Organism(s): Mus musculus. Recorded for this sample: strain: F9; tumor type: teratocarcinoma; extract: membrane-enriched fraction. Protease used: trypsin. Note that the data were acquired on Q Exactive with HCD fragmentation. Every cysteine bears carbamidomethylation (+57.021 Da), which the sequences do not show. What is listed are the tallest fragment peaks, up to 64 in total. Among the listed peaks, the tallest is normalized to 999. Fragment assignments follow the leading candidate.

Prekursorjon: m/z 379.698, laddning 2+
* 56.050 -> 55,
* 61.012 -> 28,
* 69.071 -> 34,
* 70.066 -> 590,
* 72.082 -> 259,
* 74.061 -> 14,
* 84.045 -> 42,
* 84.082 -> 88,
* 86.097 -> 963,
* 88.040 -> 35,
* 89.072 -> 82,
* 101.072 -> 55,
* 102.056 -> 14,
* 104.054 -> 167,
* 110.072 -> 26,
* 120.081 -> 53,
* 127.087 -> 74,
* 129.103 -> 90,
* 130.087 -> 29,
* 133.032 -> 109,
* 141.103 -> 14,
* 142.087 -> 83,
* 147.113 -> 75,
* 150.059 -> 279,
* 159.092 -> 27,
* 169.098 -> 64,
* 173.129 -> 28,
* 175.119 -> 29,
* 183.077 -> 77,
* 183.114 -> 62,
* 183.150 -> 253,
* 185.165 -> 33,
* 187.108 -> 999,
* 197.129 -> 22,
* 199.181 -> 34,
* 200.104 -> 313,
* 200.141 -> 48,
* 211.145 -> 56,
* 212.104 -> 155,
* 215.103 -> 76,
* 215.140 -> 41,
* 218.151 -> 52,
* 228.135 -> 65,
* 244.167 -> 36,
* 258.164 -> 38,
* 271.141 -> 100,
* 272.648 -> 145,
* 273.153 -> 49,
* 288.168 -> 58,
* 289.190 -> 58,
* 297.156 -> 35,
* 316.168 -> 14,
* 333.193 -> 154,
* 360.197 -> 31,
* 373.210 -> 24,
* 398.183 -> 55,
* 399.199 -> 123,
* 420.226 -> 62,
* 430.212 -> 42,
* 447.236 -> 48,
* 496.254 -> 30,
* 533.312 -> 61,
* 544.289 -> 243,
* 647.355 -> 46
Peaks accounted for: y1 +M 150.059 | y3 +PI 360.197 | b2 +AQ 200.104 | b3 +A 271.141 | b4 +Q 399.199 | b5 +P 496.254 | b2-NH3 183.077 | internal AQP 297.156 | P immonium 70.066 | Q-NH3 immonium 84.045 | L/I immonium 86.097 | Q immonium 101.072 | M immonium 104.054
Proposed peptides:
1) AQAQPIM: good
Modifications: none | Chemical formula: C32H55N9O10S | Share of listed intensity explained: 39% | Bond coverage: 5 of 6 | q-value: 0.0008 | Protein match: ATP synthase peripheral stalk subunit b, mitochondrial (Atp5pb, Q9CQQ7) | Protein positions: 250-256 | Taxon: Mus musculus | Observed mass: 757.381 Da | Residues the ladder does not order: A1-Q2